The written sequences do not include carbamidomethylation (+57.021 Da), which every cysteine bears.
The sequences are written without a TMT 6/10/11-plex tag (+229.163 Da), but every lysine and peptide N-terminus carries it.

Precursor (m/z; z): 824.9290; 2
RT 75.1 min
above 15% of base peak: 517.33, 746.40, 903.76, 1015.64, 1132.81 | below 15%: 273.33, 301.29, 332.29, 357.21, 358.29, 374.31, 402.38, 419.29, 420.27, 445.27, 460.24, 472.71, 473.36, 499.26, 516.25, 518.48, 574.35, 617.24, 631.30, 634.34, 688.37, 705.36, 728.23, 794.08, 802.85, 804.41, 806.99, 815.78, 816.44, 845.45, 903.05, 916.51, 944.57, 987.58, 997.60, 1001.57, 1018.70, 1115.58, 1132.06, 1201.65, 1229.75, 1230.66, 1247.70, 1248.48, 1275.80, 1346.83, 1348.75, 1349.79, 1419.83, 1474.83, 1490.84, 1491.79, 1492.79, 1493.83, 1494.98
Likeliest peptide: ATN(deam)NDVVAPYAQR (prob. 0.90); or ATNN(deam)DVVAPYAQR (prob. 0.10)
Mods: deamidation on N3 | Theoretical neutral mass: 1647.8419 Da | Mass error: +0.9 ppm | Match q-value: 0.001 | From protein: Glutamate dehydrogenase (PAPYR_6291, A0ABQ8UHX7) | Organism: Paratrimastix pyriformis | Measured neutral mass: 1647.843 Da
What each peak is (first sequence): y10 (1132.81); b3 (517.33); y8 (903.76); b5 (746.40); b8 (1015.64); y5 (634.34); b7 (944.57); y11 (1247.70); y6 (705.36); p-H2O²⁺ (815.78); y7 (804.41); y12 (1348.75); b2 (402.38); b6 (845.45); b1 (301.29); y9 (1018.70); y10-NH3 (1115.58); y11-H2O (1229.75); b3 iso1 (518.48); b12 (1474.83); y6-NH3 (688.37); b3-H2O (499.26); b4 (631.30); b10 (1275.80); b11 (1346.83); a1 (273.33); b8-H2O (997.60); y12 iso1 (1349.79)

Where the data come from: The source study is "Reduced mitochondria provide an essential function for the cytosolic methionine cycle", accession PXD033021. Sample: Paratrimastix pyriformis. Sample conditions: material: cells; tmt channels: differential centrifugation subcellular fractions (LOPIT). The proteins were cleaved with trypsin. Fragmentation by CID; spectra measured on Orbitrap Fusion. MS2 resolution: low (0.5 m/z tolerance).